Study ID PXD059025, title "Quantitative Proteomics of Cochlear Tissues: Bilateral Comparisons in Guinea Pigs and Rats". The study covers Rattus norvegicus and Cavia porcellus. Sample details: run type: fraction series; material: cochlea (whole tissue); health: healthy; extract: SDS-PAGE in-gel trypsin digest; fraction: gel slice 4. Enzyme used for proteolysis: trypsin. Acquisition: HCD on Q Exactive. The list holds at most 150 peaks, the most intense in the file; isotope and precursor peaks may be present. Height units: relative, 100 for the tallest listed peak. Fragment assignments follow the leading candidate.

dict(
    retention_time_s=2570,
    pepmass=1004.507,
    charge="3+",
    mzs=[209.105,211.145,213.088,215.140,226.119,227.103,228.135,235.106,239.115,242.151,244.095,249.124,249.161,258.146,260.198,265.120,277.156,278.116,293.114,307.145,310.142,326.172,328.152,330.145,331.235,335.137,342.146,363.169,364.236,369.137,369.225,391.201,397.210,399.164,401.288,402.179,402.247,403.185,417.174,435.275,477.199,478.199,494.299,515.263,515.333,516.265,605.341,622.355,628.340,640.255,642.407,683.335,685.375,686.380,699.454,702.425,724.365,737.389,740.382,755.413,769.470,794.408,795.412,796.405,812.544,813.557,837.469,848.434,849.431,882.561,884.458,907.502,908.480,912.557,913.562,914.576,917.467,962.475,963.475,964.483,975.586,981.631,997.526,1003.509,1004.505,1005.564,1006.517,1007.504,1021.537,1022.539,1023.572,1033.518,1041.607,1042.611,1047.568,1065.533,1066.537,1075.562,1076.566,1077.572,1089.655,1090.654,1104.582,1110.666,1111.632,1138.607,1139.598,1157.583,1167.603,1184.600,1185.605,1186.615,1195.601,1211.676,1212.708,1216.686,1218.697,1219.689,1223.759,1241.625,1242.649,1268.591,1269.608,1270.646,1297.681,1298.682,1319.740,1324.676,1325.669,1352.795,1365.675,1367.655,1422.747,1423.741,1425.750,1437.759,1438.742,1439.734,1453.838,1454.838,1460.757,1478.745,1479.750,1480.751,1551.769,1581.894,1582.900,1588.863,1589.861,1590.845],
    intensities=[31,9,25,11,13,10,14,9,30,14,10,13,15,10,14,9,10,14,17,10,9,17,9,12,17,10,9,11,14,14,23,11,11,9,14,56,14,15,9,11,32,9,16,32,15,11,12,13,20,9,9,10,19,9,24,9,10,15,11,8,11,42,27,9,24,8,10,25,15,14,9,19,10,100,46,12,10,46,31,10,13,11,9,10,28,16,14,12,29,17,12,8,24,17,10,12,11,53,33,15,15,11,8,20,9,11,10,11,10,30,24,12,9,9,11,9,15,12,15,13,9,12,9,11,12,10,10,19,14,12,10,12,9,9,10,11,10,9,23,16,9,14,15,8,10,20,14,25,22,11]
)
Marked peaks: 402.179 = b3, 1075.562 = b9, 962.475 = b8, 794.408 = y7, 1076.566 = b9 13C, 515.263 = b4, 477.199 = int PSYE, 963.475 = b8 13C, 239.115 = b2, 1184.600 = y10, 1021.537 = y9, 1004.505 = p(3+), 795.412 = y7 13C, 848.434 = b7, 1185.605 = y10 13C, 685.375 = b6, 907.502 = y8, 331.235 = y3, 1022.539 = y9 13C, 494.299 = y4, 849.431 = b7 13C, 403.185 = b3 13C, 1077.572 = b9 13C2, 737.389 = y6, 260.198 = y2, 1241.625 = b11-H2O, 622.355 = y5, 1297.681 = y11, 1186.615 = y10 13C2, 1367.655 = b23-H2O(2+), 516.265 = b4 13C, 363.169 = int QYA, 391.201 = int YNL, 964.483 = b8 13C2, 1047.568 = a9, 1298.682 = y11 13C, 1551.769 = b13, 335.137 = int GYN, 478.199 = int DQYA, 1460.757 = y12, 686.380 = b6 13C
Possible sequences:
#1 THYILGYNLPSYEYLYNLGDQYALK | 0.99
Modifications: none
Molecular formula: C143H203N31O41
Monoisotopic mass: 3010.4753 Da
Intensity explained: 36%
Bonds covered: 18 of 24
Protein: Dolichyl-diphosphooligosaccharide--protein glycosyltransferase subunit 1 (RPN1, H0V2D5)
Residues: 328-352
Species: Cavia porcellus